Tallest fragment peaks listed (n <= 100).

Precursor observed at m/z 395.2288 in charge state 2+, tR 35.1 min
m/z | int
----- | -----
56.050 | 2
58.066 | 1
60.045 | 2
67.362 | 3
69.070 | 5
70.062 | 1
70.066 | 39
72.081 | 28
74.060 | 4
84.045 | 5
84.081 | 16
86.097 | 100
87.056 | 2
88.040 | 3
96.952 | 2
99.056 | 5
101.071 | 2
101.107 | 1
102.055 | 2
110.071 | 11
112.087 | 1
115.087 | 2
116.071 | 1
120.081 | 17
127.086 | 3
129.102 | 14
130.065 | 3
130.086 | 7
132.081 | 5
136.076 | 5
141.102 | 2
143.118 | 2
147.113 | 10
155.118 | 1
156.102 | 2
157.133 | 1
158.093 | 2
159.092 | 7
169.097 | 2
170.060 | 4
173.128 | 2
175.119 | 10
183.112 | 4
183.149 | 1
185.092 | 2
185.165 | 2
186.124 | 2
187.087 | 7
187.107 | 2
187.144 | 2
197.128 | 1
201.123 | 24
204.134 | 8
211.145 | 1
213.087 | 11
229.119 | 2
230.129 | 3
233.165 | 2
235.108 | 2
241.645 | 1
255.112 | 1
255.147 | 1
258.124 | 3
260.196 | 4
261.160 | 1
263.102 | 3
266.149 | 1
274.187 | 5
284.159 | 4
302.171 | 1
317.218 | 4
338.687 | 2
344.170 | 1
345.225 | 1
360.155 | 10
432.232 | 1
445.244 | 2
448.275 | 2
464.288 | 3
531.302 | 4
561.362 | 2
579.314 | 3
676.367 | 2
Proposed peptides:
  IPDFLGK (98%)
Elemental formula: C38H60N8O10 | Explained intensity: 55% | Cleavages seen: 6 of 6 | Observed mass: 788.443 Da | Residues whose order the peaks leave open: none
Assignments: 70.066 = Imm-P; 84.081 = Imm-K-NH3; 86.097 = Imm-L/I; 88.040 = Imm-D; 101.107 = Imm-K; 120.081 = Imm-F; 129.102 = y_1-H2O; 130.086 = y_1-NH3; 147.113 = y_1; 183.149 = a_2; 185.092 = internal PD-CO; 186.124 = y_2-H2O; 187.107 = y_2-NH3; 204.134 = y_2; 211.145 = b_2; 213.087 = internal PD; 233.165 = internal FL-CO; 235.108 = internal DF-CO; 261.160 = internal FL; 263.102 = internal DF; 317.218 = y_3; 338.687 = y_6++; 360.155 = internal PDF; 464.288 = y_4; 579.314 = y_5; 676.367 = y_6

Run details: Proteolysis: trypsin. The fragmentation method was HCD.